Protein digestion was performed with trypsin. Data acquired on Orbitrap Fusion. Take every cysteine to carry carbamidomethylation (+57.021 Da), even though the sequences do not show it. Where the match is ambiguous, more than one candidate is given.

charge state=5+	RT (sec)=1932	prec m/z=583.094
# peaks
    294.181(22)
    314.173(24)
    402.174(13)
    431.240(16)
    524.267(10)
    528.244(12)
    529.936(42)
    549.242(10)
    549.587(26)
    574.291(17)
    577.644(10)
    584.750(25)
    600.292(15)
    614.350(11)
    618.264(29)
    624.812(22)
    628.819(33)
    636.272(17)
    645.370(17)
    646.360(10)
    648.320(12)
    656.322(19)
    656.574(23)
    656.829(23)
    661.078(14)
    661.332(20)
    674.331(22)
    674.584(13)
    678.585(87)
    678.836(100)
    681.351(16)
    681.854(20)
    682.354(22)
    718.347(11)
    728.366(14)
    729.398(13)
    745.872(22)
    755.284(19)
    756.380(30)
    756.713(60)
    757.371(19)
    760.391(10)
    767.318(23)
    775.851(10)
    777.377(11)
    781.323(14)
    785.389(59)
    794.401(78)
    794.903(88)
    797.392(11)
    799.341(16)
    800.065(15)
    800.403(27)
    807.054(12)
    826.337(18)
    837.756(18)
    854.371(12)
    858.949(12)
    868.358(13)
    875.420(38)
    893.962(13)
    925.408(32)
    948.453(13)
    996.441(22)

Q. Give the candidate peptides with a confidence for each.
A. SLAELMHEDVAKPEITGSKDDLTHFK, 99%

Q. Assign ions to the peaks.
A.
294.181 y2
431.240 y3
645.370 y5
760.391 y6
875.420 y7
574.291 y10^2+
624.812 y11^2+
681.351 y12^2+
745.872 y13^2+
794.401 y14^2+
529.936 y14^3+
893.962 y16^2+
800.065 y21^3+
837.756 y22^3+
756.380 b21^3+
785.389 y14-H2O^2+
314.173 internal LAE
681.854 y12^2+ 13C
682.354 y12^2+ 13C2
756.713 b21^3+ 13C
794.903 y14^2+ 13C
800.403 y21^3+ 13C

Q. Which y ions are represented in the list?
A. y2, y3, y5, y6, y7, y10, y11, y12, y13, y14, y16, y21 and y22.

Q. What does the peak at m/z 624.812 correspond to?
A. Peak m/z 624.812 -> y11^2+: the last 11 residues (TGSKDDLTHFK), charge 2+.

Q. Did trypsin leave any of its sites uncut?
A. missed=1; after K19.